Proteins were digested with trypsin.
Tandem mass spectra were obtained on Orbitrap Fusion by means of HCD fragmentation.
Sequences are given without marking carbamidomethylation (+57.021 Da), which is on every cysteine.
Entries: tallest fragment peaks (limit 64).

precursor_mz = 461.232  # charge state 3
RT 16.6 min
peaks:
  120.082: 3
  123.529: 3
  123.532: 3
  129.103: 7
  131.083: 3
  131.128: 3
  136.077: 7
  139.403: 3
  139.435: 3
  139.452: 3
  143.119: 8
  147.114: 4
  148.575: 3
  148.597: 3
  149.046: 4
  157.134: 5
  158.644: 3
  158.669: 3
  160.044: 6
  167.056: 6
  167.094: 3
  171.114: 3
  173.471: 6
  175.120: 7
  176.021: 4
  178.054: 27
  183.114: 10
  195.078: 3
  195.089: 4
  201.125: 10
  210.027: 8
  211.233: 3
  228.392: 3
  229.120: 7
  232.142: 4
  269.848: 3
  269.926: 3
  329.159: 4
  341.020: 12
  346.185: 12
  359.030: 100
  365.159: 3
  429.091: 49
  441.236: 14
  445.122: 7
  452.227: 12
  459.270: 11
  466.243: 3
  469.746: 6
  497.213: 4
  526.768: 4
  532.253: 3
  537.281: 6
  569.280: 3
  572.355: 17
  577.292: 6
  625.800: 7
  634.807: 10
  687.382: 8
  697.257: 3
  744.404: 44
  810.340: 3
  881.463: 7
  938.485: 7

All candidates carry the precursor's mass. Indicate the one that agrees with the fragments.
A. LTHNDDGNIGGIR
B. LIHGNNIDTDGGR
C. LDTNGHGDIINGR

C fits best.

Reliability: 0.99
Fragment matches:
- y(1), 175.12
- y(2), 232.14
- y(3), 346.19
- y(4), 459.27
- y(5), 572.36
- y(6), 687.38
- y(7), 744.40
- y(8), 881.46
- y(8)++, 441.24
- y(9), 938.49
- y(9)++, 469.75
- y(10)++, 526.77
- y(11)++, 577.29
- y(12)++, 634.81
- b(2), 229.12
- b(8), 810.34
- y(3)-NH3, 329.16
- y(12)-H2O++, 625.80
- a(2), 201.13